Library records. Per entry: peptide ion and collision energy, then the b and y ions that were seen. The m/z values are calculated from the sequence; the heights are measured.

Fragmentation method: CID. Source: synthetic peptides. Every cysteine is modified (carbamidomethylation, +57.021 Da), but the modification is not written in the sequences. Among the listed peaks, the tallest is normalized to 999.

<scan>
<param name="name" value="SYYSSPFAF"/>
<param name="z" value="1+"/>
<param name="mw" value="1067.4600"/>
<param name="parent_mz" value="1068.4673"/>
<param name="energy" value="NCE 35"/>
<mz>384.19 414.17 481.24 568.28 588.23 655.31 818.37 832.35 903.39</mz>
<abundance>20 10 999 140 30 110 180 90 719</abundance>
<assignment>"y3" "b3" "y4" "y5" "b5" "y6" "y7" "b7" "b8"</assignment>
</scan>

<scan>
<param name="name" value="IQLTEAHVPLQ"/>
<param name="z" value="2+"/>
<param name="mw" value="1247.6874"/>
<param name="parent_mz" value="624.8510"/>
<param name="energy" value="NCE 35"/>
<mz>242.15 260.16 355.23 357.21 456.28 495.27 504.28 551.82 568.31 585.32 593.34 656.36 664.38 793.42 892.49 894.47 989.54 1007.55 1102.63</mz>
<abundance>450 90 190 569 150 50 30 190 160 100 150 30 190 240 729 549 110 999 639</abundance>
<assignment>"b2" "y2" "b3" "y3" "y4" "b9^2" "y9^2" "b10^2" "y10^2" "b5" "y5" "b6" "y6" "y7" "b8" "y8" "b9" "y9" "b10"</assignment>
</scan>

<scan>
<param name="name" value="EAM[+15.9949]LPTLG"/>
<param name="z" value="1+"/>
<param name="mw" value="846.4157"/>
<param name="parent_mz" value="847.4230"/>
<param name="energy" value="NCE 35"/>
<mz>348.12 387.22 461.21 500.31 558.26 647.34 659.31 772.39</mz>
<abundance>50 420 90 60 20 50 50 999</abundance>
<assignment>"b3" "y4" "b4" "y5" "b5" "y6" "b6" "b7"</assignment>
</scan>

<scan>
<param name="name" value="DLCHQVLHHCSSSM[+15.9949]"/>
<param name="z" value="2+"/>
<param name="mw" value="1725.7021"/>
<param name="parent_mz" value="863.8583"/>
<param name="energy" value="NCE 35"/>
<mz>389.15 427.15 526.21 570.77 587.18 650.79 654.27 669.79 694.30 724.24 737.82 749.80 753.33 781.34 806.34 866.42 974.38 1003.48 1073.45 1140.54 1201.51 1300.57 1338.57</mz>
<abundance>42 42 166 125 291 291 541 375 333 999 250 458 916 333 916 208 583 916 375 624 125 166 125</abundance>
<assignment>"b3" "y4" "b4" "b9^2" "y5" "b10^2" "b5" "y11^2" "b11^2" "y6" "b12^2" "y12^2" "b6" "b13^2" "y13^2" "b7" "y8" "b8" "y9" "b9" "y10" "b10" "y11"</assignment>
</scan>

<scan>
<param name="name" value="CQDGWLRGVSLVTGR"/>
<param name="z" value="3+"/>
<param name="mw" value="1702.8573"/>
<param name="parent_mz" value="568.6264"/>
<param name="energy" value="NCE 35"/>
<mz>232.14 289.10 316.69 333.19 404.12 432.26 458.71 461.14 472.79 487.22 529.33 536.75 545.34 580.27 622.37 632.37 636.81 647.22 650.88 686.35 708.39 731.44 736.87 760.31 765.38 772.42 788.46 1072.50</mz>
<abundance>20 80 20 90 50 190 40 20 150 40 270 140 110 30 100 350 30 20 200 60 999 120 30 30 90 80 60 20</abundance>
<assignment>"y2" "b2" "y6^2" "y3" "b3" "y4" "b7^2" "b4" "y9^2" "b8^2" "y10^2" "b9^2" "y5" "b10^2" "y11^2" "y6" "b11^2" "b5" "y12^2" "b12^2" "y13^2" "y7" "b13^2" "b6" "b14^2" "y14^2" "y8" "b9"</assignment>
</scan>

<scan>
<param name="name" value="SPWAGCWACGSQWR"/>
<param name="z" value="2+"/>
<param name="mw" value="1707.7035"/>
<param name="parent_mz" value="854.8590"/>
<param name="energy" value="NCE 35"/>
<mz>633.31 762.82 793.34 811.34 845.34 864.38 1050.46 1267.51 1338.55</mz>
<abundance>500 999 749 250 999 500 500 999 500</abundance>
<assignment>"y5" "y12^2" "y6" "y13^2" "b7" "y7" "y8" "y10" "y11"</assignment>
</scan>

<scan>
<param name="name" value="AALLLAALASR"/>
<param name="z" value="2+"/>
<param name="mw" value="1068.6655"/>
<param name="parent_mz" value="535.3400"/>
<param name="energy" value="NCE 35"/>
<mz>175.12 256.17 262.15 333.19 351.22 369.25 407.76 446.27 464.30 482.33 499.82 517.31 553.37 588.35 624.41 701.43 737.49 808.53 814.51 895.56 927.60</mz>
<abundance>50 80 460 490 20 160 30 330 130 460 120 999 280 340 330 310 559 609 90 130 30</abundance>
<assignment>"y1" "b3" "y2" "y3" "y7^2" "b4" "y8^2" "y4" "y9^2" "b5" "y10^2" "y5" "b6" "y6" "b7" "y7" "b8" "b9" "y8" "b10" "y9"</assignment>
</scan>